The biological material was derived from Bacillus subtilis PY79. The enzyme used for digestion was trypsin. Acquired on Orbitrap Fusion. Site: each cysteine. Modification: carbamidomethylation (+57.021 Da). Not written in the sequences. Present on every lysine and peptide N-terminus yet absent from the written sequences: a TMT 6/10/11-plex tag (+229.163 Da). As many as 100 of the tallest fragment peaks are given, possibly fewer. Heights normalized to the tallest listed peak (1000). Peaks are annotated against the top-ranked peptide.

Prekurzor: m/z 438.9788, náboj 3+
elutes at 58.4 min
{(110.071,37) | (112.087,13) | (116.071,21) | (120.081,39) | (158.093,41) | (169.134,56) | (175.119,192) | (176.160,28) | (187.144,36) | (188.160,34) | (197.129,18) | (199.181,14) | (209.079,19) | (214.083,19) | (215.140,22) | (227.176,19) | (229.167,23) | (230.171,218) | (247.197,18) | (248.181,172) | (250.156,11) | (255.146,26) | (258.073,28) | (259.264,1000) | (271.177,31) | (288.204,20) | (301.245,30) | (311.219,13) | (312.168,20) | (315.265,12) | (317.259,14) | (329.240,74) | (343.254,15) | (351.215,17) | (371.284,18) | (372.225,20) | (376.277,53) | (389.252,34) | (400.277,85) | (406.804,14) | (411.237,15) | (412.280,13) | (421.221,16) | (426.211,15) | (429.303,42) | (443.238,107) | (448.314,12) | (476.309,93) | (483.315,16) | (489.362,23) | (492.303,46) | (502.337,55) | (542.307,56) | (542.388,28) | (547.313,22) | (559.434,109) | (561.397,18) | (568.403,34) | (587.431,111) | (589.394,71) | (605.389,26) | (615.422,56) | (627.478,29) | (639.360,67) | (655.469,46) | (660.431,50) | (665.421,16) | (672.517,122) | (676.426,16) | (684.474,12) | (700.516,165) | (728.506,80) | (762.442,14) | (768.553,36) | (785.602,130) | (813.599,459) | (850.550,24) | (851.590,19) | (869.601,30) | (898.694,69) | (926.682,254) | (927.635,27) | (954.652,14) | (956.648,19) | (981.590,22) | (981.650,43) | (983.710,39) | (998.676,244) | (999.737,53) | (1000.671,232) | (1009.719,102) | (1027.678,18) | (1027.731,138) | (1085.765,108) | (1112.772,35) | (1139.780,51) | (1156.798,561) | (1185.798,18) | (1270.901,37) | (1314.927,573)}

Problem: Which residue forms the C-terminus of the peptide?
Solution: That is arginine (R).

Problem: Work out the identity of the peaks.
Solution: 1314.93 = precursor, 813.60 = b3, 926.68 = b4, 230.17 = tag ion, 175.12 = y1, 700.52 = b2, 1027.73 = b5, 785.60 = a3, 672.52 = a2, 587.43 = b1, 559.43 = a1, 1009.72 = b5-H2O, 728.51 = y6, 898.69 = a4, 615.42 = y5, 502.34 = y4, 999.74 = a5, 158.09 = y1-NH3, 389.25 = y3, 271.18 = y2-NH3, 288.20 = y2, 372.23 = y3-NH3, 112.09 = imm. R-NH3

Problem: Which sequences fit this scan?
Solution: KLLITIR, 99%

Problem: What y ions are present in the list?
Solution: y1, y2, y3, y4, y5 and y6.

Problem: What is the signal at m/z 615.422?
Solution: That peak, m/z 615.422, is y5: the last 5 residues (LITIR), charge 1+.

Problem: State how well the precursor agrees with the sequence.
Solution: -1.4 ppm, based on a calculated m/z of 438.9794.